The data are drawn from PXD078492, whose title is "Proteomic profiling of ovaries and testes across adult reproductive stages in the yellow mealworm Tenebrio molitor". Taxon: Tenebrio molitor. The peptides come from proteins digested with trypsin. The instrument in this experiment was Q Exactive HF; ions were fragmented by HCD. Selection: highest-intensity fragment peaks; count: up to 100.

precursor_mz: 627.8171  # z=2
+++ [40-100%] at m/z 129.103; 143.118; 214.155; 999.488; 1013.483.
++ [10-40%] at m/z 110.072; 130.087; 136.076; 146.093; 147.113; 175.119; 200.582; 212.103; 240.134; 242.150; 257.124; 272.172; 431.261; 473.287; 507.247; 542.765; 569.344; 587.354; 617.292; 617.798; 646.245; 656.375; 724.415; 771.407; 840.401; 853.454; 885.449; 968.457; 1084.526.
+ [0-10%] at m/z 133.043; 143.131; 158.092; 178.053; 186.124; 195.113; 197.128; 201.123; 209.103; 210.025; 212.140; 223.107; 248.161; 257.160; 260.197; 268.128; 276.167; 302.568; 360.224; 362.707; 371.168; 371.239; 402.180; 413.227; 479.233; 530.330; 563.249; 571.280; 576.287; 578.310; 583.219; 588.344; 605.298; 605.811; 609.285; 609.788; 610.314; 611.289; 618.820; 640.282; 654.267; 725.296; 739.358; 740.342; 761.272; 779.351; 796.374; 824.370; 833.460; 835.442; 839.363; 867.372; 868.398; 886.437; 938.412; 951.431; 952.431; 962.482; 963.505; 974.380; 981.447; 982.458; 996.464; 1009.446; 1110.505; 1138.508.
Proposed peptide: (+57.02)-LAC(+57.02)EHGVAGGVK
Est. probability: 85%
Modifications: carbamidomethylation on the N-terminus and carbamidomethylation on C3
Formula: C52H87N17O17S
Backbone bonds with an ion: 11 of 11
From protein: Apolipophorin (GEV33_014302, A0A8J6LD42)
Species: Tenebrio molitor
Neutral mass: 1253.620 Da
Annotation: a1 (143.12), y1-H2O (129.10), a2 (214.16), y10 (1013.48), y1 (147.11), b2 (242.15), y7 (587.35), y8 (724.42), y11 (1084.53), y11(2+) (542.77), y1-NH3 (130.09), y9 (853.45), y10(2+) (507.25), y5 (431.26), immonium H (110.07), b10 (1009.45), b6 (725.30), b7 (824.37), y4 (360.22), b9 (952.43), p-H2O(2+) (618.82), b3 (402.18), y8(2+) (362.71), y9-H2O (835.44), immonium C(cam) (133.04), y10-NH3 (996.46), y6 (530.33), a7 (796.37)